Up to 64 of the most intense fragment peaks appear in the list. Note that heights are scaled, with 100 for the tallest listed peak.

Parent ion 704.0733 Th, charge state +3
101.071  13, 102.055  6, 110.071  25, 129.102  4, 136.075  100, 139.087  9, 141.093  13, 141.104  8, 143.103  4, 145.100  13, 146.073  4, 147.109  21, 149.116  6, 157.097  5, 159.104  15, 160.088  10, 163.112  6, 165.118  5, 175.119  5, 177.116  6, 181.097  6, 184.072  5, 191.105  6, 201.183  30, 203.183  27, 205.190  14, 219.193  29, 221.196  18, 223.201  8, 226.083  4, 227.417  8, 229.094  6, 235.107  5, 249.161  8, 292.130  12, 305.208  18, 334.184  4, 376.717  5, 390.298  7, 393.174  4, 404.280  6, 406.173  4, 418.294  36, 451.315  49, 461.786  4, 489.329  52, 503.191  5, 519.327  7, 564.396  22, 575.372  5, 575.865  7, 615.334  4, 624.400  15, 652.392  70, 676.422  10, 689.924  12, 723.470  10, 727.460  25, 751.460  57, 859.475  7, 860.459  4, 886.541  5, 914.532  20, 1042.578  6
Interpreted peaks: 101.071 = Q immonium, 136.075 = Y immonium, 229.094 = int(NN), 235.107 = int(AY), 305.208 = cleaved tag, 390.298 = a1, 418.294 = b1, 451.315 = y1, 489.329 = b2, 564.396 = y2, 624.400 = a3, 652.392 = b3, 723.470 = a4, 727.460 = y3, 751.460 = b4, 1042.578 = b6
ID: (+304.21)-LAYVYQNNIYLK(+304.21)
Certainty: 0.99
Close rivals: none in contention
Theoretical neutral mass: 2109.2084 Da
Precursor error: -4.9 ppm
Explained intensity: 52%
Bond coverage: 8 of 11
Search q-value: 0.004
Organism: Capra hircus

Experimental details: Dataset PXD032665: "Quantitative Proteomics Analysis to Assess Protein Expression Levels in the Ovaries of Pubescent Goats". Species of origin: Capra hircus. Sample conditions: strain: Anhui white goat; material: ovary; itraq mix: prepubertal and pubertal ovaries. Digestion of the proteins employed trypsin. For these measurements the instrument was Q Exactive HF.